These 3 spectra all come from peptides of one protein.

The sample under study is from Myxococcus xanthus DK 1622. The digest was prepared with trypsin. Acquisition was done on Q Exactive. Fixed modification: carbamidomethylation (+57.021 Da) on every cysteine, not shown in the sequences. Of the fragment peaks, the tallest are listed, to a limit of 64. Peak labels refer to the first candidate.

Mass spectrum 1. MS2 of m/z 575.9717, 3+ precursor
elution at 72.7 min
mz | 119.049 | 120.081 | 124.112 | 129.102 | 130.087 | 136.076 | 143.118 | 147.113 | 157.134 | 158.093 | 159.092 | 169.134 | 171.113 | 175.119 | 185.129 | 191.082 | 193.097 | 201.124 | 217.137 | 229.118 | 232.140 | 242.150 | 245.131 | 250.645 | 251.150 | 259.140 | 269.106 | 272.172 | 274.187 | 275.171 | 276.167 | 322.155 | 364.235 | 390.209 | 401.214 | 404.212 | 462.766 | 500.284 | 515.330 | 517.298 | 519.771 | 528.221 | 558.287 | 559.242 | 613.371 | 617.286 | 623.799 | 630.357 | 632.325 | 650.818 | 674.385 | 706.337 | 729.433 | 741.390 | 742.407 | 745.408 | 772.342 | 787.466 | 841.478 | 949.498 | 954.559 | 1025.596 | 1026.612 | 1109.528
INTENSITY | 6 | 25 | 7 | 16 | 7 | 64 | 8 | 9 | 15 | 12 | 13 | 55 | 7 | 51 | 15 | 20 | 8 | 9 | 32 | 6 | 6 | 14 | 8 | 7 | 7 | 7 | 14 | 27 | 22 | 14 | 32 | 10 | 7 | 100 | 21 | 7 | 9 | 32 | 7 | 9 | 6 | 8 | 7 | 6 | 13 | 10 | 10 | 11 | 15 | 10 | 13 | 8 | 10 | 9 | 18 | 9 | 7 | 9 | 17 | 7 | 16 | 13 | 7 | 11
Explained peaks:
y(1)-NH3+: 158.093
y(1)+: 175.119
a(2)+: 217.137
b(2)+: 245.131
y(4)++: 250.645
y(2)+: 274.187
y(4)+: 500.284
y(5)+: 613.371
y(13)++: 741.390
y(6)+: 742.407
b(7)+: 772.342
y(7)+: 841.478
y(8)+: 954.559
y(9)+: 1025.596
Putative peptide: LMTMSHALVELPEVR
Confidence: 0.99

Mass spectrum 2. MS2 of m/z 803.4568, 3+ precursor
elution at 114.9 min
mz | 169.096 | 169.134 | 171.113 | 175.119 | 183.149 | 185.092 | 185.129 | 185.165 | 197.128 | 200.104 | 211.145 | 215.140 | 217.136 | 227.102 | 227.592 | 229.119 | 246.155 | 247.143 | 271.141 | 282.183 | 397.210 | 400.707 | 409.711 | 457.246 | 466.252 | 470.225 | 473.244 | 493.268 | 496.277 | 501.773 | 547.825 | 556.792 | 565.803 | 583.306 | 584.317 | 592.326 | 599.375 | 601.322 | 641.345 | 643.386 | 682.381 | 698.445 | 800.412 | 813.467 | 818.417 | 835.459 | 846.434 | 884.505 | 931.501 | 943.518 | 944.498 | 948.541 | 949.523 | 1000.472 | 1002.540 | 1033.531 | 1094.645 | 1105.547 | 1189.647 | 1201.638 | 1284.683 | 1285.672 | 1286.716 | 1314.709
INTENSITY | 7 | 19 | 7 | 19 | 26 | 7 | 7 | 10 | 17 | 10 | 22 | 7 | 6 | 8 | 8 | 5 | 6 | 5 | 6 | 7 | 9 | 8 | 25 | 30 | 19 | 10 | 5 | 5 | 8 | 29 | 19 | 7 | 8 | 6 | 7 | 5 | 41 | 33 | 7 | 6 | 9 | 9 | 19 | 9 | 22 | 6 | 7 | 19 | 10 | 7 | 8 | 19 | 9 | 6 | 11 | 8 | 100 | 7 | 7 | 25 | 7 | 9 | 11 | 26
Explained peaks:
int(VP-CO): 169.134
int(LP-CO): 183.149
int(LA): 185.129
int(VP): 197.128
b(4)-NH3++: 200.104
int(LP): 211.145
int(TL): 215.140
int(PE): 227.102
int(AQA): 271.141
int(ALP): 282.183
int(PLAD): 397.210
b(8)-H2O++: 400.707
b(8)++: 409.711
b(9)-H2O++: 457.246
b(9)++: 466.252
b(5)+: 473.244
int(PLADV): 496.277
b(10)++: 501.773
y(10)++: 547.825
b(11)-H2O++: 556.792
b(11)++: 565.803
y(5)+: 599.375
b(12)++: 601.322
y(6)+: 698.445
b(8)-H2O+: 800.412
y(7)+: 813.467
b(8)+: 818.417
y(8)+: 884.505
b(9)+: 931.501
b(10)+: 1002.540
y(10)+: 1094.645
b(12)+: 1201.638
a(13)+: 1286.716
b(13)+: 1314.709
Putative peptide: RTASGPFTLAQALPLADVPELLK
Confidence: 0.99

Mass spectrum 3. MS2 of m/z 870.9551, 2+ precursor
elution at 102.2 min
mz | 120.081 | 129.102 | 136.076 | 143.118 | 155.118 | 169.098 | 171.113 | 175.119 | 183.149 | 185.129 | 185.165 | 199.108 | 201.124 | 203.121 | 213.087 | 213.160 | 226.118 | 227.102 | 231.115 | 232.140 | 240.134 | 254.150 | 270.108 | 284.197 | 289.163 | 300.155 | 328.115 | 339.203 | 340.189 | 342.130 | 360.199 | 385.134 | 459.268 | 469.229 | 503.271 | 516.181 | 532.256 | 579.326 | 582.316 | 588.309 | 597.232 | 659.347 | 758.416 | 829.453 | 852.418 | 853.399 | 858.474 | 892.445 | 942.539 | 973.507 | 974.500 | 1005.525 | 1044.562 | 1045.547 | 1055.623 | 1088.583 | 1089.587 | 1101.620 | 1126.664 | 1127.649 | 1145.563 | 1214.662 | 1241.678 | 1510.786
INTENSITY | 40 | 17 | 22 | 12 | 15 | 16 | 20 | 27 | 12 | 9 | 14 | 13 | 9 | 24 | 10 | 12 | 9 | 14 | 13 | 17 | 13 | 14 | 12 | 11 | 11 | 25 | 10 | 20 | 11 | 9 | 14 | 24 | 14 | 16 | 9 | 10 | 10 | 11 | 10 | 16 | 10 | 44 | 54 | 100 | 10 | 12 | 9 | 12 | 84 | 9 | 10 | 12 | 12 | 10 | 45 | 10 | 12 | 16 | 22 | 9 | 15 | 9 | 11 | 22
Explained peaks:
int(AV-CO): 143.118
int(AV): 171.113
y(1)+: 175.119
int(AL): 185.129
a(2)+: 203.121
int(PD): 213.087
b(2)+: 231.115
y(2)+: 232.140
int(GPD): 270.108
int(LAV): 284.197
y(3)+: 289.163
int(DAL): 300.155
int(PDD): 328.115
y(4)+: 360.199
int(GPDD): 385.134
y(5)+: 459.268
y(6)+: 588.309
b(6)-H2O+: 597.232
y(7)+: 659.347
y(8)+: 758.416
y(9)+: 829.453
y(10)+: 942.539
y(11)+: 1055.623
y(12)+: 1126.664
y(13)+: 1241.678
y(16)+: 1510.786
Putative peptide: VMGPDDALLAVAEVAGGR
Confidence: 0.99

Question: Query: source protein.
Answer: tRNA pseudouridine synthase B (truB, Q1DAM3).

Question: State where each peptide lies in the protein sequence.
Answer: RTASGPFTLAQALPLADVPELLK (193-215), LMTMSHALVELPEVR (223-237), VMGPDDALLAVAEVAGGR (264-281).

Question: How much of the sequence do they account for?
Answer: Of 289 residues, they cover 56 (19%).